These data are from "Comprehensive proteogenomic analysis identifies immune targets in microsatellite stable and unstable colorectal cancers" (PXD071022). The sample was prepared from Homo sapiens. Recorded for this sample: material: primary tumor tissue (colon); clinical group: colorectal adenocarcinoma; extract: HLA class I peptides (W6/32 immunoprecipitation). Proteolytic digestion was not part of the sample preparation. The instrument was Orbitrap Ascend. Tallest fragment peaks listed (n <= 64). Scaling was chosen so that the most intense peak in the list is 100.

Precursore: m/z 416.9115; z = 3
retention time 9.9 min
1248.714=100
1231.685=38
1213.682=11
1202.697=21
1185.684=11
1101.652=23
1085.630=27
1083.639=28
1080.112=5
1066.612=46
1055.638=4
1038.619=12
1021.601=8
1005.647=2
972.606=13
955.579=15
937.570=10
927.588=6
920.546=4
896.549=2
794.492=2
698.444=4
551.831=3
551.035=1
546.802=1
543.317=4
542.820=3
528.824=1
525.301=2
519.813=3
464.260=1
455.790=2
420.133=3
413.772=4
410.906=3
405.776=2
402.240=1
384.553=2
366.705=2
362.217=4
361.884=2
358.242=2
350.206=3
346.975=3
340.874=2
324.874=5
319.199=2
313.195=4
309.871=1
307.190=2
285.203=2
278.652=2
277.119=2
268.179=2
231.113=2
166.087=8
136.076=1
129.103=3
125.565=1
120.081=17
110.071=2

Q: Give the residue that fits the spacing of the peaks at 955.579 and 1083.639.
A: The separation is 128.060, consistent with glutamine (Q) at residue mass 128.059.

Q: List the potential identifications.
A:
1. RKKREKEQF: 99%

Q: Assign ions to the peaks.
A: 120.081: imm F, 166.087: y1, 268.179: b2-NH3, 277.119: y2-NH3, 285.203: b2, 410.906: prec-H2O+++, 413.772: b6++, 698.444: b5, 927.588: a7, 937.570: b7-H2O, 955.579: b7, 1055.638: a8, 1066.612: b8-NH3, 1083.639: b8, 1248.714: prec